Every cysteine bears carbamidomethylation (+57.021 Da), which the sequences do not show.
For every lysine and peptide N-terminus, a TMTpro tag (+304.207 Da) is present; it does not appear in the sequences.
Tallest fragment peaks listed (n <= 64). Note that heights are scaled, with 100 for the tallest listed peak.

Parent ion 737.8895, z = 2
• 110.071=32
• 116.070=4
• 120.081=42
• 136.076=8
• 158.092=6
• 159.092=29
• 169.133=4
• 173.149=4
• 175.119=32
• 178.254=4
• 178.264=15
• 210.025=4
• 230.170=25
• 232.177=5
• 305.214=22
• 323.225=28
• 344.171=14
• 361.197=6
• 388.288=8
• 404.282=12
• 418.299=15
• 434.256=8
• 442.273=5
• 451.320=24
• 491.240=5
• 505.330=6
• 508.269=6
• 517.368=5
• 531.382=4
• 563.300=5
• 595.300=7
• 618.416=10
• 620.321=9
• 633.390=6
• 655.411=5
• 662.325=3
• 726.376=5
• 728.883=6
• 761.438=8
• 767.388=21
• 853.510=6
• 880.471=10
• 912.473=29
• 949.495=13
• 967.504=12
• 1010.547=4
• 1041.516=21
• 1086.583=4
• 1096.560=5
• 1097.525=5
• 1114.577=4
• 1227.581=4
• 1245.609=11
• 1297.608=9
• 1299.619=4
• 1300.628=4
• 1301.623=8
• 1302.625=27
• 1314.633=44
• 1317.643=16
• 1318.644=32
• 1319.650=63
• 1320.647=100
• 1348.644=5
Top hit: EQ(+0.98)GFLSFWR
Posterior probability: 0.99
Also possible: none close
PTMs: deamidation on Q2; Formula: C64[13C]7H100N14[15N]2O18; Share of listed intensity explained: 35%; Bonds covered: 8 of 8; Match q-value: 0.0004; Observed mass: 1473.764 Da; Stretches of unproven order: none
Ions assigned: {"120.081": "F immonium", "175.119": "y1", "159.092": "W immonium", "912.473": "y7", "305.214": "whole tag", "1041.516": "y8", "767.388": "b4", "344.171": "y2-NH3", "949.495": "b6-H2O", "967.504": "b6", "880.471": "b5", "620.321": "b3", "434.256": "b1", "595.300": "y4", "728.883": "precursor-H2O++", "158.092": "y1-NH3", "508.269": "y3", "361.197": "y2", "1096.560": "b7-H2O", "491.240": "y3-NH3", "563.300": "b2", "1086.583": "a7", "1114.577": "b7"}

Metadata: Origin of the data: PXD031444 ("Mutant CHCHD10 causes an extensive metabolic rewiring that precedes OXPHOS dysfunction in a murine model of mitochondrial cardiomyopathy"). This sample is of Mus musculus origin. Sample details: material: heart. Proteolysis was carried out with trypsin. Instrument: Orbitrap Fusion Lumos (fragmentation by HCD).